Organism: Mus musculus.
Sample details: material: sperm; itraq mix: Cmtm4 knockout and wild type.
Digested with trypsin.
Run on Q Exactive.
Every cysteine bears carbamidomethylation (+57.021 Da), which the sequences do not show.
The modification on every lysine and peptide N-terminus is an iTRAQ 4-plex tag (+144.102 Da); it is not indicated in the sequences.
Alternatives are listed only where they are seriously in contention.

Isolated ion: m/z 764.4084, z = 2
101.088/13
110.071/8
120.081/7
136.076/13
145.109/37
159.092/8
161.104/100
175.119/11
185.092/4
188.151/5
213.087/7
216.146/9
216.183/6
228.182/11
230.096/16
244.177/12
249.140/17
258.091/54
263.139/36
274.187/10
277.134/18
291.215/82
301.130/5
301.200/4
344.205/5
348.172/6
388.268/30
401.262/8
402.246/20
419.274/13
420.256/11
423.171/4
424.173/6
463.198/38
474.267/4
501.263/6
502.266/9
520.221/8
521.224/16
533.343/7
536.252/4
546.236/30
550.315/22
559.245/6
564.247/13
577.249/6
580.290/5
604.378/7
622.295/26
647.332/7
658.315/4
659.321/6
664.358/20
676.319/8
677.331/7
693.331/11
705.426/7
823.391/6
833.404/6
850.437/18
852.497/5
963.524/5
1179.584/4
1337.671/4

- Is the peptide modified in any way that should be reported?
  The answer is no.

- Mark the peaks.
  y1 at 291.215; y2 at 420.256; y3 at 533.343; y4 at 604.378; y5 at 705.426; y6 at 852.497; b1 at 216.146; b4 at 577.249; b5 at 676.319; b6 at 823.391; y1-NH3 at 274.187; y2-H2O at 402.246; b4-H2O at 559.245; b5-H2O at 658.315; a1 at 188.151; immonium F at 120.081; whole tag at 145.109

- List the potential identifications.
  - ACNSVFTALEK - very high

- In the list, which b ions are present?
  b1, b4, b5 and b6.

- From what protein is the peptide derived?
  High affinity cAMP-specific and IBMX-insensitive 3',5'-cyclic phosphodiesterase 8A (Pde8a, O88502), residues 209 to 219.